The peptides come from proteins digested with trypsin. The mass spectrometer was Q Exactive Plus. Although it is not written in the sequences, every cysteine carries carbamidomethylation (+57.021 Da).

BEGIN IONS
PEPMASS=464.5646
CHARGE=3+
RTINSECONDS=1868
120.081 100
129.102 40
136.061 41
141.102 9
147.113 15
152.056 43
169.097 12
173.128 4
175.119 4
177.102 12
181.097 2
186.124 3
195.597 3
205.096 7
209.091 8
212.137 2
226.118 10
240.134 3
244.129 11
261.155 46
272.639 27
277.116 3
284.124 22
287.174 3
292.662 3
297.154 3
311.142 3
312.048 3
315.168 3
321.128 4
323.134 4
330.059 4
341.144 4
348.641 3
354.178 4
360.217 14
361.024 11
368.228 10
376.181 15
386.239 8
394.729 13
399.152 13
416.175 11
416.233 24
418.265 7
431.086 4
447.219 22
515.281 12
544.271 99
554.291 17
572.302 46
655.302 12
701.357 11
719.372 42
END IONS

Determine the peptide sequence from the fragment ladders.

With m/z 464.5646 and charge 3+, the precursor has a neutral mass of 1390.672 Da.

y series | from C-terminus | start H2O + H+ (19.018):
y1 147.113: +128.095 = K
y2 261.155: +114.042 = N
y3 376.181: +115.026 = D
y4 447.219: +71.038 = A
y5 544.271: +97.052 = P
End of the y ladder to MH+: 847.41 = an unassigned stretch

From a start of one proton (1.007), the b ions read from the N-terminal end:
b2 186.124: +185.117 = a gap that could be G + K
b3 287.174: +101.050 = T
b4 386.239: +99.065 = V
b5 515.281: +129.042 = E
b6 572.302: +57.021 = G
b7 719.372: +147.070 = F

Given the precursor mass, the b ion at 719.372 and the y ion at 544.271 break bonds that are 129.04 apart: E

The steps fix [185.117 Da]TVEGFEPADNK, where a mass stands for residues that they leave open.

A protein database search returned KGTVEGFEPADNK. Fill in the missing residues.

The gap of 185.117 is KG, calculated 185.116.
The peptide's calculated mass is 1390.673 Da.

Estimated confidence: 99%
Matched peaks:
- imm(F), 120.081
- y5, 544.271
- y2, 261.155
- b6, 572.302
- b7, 719.372
- y1-H2O, 129.102
- y5++, 272.639
- y4, 447.219
- internal PAD, 284.124
- b6-H2O, 554.291
- y3, 376.181
- y1, 147.113
- b5, 515.281
- b2-NH3, 169.097
- y6-H2O, 655.302
- internal GF-CO, 177.102
- b7-H2O, 701.357
- y2-NH3, 244.129
- b4-H2O, 368.228
- b4, 386.239
- internal GF, 205.096
- internal FE, 277.116
- b3, 287.174
- b2, 186.124